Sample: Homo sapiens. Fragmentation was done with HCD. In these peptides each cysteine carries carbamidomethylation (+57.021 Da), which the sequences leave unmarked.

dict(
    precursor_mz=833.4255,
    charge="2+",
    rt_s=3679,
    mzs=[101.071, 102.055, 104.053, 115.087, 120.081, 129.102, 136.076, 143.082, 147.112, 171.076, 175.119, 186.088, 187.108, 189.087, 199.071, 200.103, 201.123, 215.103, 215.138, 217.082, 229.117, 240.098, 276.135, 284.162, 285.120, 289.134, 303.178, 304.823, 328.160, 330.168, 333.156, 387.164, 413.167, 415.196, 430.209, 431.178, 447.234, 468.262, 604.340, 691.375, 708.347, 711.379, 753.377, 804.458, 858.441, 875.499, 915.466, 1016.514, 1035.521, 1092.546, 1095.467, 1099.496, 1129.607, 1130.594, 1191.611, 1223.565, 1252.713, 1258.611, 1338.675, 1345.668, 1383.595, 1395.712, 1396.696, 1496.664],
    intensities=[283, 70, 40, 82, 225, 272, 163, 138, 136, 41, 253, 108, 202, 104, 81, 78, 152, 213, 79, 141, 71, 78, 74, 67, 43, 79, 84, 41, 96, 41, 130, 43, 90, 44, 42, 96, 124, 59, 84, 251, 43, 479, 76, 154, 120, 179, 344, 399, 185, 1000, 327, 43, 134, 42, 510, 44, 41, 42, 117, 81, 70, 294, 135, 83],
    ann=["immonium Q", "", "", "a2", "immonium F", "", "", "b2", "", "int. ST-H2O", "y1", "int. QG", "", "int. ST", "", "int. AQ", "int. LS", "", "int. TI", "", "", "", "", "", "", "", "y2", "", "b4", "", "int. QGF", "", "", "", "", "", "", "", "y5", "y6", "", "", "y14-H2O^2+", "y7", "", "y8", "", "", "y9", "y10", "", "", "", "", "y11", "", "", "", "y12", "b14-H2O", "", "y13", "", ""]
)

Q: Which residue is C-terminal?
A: The residue is arginine (R).

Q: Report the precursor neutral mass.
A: The m/z less the proton mass (1.00728), all multiplied by 2, is 1664.836 Da.

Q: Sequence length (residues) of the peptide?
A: 16 amino acid residues.

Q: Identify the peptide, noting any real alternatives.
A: AAQGFVGCALSSTIQR (prob. 0.99)